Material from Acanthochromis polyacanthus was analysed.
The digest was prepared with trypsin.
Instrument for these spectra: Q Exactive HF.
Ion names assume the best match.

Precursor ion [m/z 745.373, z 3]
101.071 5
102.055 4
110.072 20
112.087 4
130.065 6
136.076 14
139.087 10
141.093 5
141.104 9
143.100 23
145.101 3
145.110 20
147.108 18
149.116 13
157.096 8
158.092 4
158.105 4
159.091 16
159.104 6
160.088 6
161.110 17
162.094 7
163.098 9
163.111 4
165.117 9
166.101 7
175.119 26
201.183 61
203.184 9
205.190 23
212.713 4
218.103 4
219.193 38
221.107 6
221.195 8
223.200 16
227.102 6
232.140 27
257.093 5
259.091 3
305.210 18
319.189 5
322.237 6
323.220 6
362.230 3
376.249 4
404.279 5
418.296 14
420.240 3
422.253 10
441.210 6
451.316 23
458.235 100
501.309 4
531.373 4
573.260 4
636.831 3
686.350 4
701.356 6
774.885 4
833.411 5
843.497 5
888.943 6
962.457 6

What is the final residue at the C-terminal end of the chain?
Arginine [R].

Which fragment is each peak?
y1+ +R 175.12 | y2+ +G 232.14 | y4+ +PE 458.24 | y5+ +D 573.26 | y6+ +L 686.35 | y7+ +F 833.41 | y8+ +E 962.46 | b1+ +[iTRAQ8plex]-G 362.23 | b5+ 843.50 | b5++ 422.25 | b8++ +NWE 636.83 | b9++ +E 701.36 | b10++ +F 774.89 | b12++ +LD 888.94 | y1-NH3+ 158.09 | y4-NH3+ 441.21 | y4-NH3++ 221.11 | b2-NH3+ 501.31 | imm. E 102.06 | imm. R-NH3 112.09 | imm. W 159.09 | cleaved tag 305.21

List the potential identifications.
[iTRAQ8plex]-GRPLDNWEEFLDPEGR
Reliability: almost certain

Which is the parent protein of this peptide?
TBC1 domain family member 15 (A0A3Q1HVE6), residues 273 to 288.

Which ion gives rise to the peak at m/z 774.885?
m/z 774.885 corresponds to b10++, i.e. the first 10 residues (GRPLDNWEEF), charge 2+.

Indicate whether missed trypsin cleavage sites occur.
No missed cleavages.